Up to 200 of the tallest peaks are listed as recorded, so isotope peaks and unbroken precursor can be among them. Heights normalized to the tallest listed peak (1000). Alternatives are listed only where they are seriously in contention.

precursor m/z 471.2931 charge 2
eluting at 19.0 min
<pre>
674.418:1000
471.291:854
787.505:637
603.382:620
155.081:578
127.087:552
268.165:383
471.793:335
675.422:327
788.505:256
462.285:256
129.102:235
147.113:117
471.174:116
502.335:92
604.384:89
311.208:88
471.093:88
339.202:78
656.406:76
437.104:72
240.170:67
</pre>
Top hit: GPLATGGIKK 0.99
Modified residues: none | Monoisotopic mass: 940.5706 Da | Backbone bonds with an ion: 5 of 9 | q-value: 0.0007 | Measured neutral mass: 940.572 Da | Stretches of unproven order: G1-P2, G6-K9
Fragment annotation: 147.11 is y1; 502.34 is y5; 603.38 is y6; 674.42 is y7; 787.51 is y8; 155.08 is b2; 268.17 is b3; 339.20 is b4; 129.10 is y1-H2O; 656.41 is y7-H2O; 127.09 is a2; 240.17 is a3; 311.21 is a4; 462.29 is precursor-H2O(2+); 471.29 is precursor(2+); 471.79 is precursor(2+) isotope; 604.38 is y6 isotope; 675.42 is y7 isotope; 788.51 is y8 isotope

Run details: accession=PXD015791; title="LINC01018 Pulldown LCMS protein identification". Sample organism: Homo sapiens. The sample: strain: humanized TK-NOG mouse; material: liver tissue lysate; treatment: no RNA control pull-down; extract: biotin-RNA pull-down eluate. The sample was digested using trypsin. These are HCD spectra acquired on Orbitrap Fusion Lumos.